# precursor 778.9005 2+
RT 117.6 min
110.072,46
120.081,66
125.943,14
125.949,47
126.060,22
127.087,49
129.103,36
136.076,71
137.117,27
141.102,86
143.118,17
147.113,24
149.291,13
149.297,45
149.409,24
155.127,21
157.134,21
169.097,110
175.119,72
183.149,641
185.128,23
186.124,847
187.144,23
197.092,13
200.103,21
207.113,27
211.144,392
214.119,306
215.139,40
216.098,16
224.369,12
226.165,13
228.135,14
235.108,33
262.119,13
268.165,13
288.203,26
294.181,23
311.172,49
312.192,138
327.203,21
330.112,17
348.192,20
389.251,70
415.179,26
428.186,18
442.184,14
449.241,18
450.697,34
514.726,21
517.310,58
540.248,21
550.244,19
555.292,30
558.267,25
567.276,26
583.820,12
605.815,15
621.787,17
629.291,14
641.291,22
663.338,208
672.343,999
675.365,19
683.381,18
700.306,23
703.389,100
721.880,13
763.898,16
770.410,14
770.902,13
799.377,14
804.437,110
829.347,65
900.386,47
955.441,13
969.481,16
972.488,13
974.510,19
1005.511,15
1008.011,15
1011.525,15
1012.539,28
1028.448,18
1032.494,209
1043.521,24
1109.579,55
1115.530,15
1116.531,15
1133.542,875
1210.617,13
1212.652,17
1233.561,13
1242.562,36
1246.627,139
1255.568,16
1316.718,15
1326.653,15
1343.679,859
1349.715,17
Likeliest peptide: NVPITC[Nethylmaleimide]TWQTLR
Probability: 99%
Elemental formula: C69H109N19O20S | Calculated monoisotopic mass: 1555.7817 Da | Error: +3.0 ppm | Explained intensity: 78% | Bonds covered: 11 of 11 | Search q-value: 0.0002 | Protein match: FI21236p1 (rump, Q9VHC7) | Residues: 569-580
Marked peaks: y10²⁺ at 672.343; y8 at 1133.542; y10 at 1343.679; a2 at 186.124; internal PI-CO at 183.149; internal PI at 211.144; b2 at 214.119; y7 at 1032.494; y10-H2O²⁺ at 663.338; y9 at 1246.627; internal PIT at 312.192; y6 at 804.437; y5 at 703.389; y1 at 175.119; y3 at 389.251; y4 at 517.310; b3 at 311.172; internal IT at 215.139; y8²⁺ at 567.276; y2 at 288.203; y8-H2O²⁺ at 558.267; internal IT-CO at 187.144; internal PIT-H2O at 294.181; internal PITC[Nethylmaleimide] at 540.248; internal TC[Nethylmaleimide] at 330.112; y10-NH3 at 1326.653; y8-H2O 13C at 1116.531; y8-H2O at 1115.530; b2-NH3 at 197.092; y11²⁺ at 721.880

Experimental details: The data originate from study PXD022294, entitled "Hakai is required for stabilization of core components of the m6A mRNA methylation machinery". The sample originates from Drosophila melanogaster. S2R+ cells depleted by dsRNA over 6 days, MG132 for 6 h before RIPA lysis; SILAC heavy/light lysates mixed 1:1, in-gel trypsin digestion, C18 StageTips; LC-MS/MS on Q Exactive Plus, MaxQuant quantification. Conditions of this sample: strain: S2R+; material: cells; silac mix: Hakai knockdown (heavy) vs lacZ control knockdown (light), forward. Cleaved with trypsin. Note that the data were acquired on Q Exactive Plus with HCD fragmentation.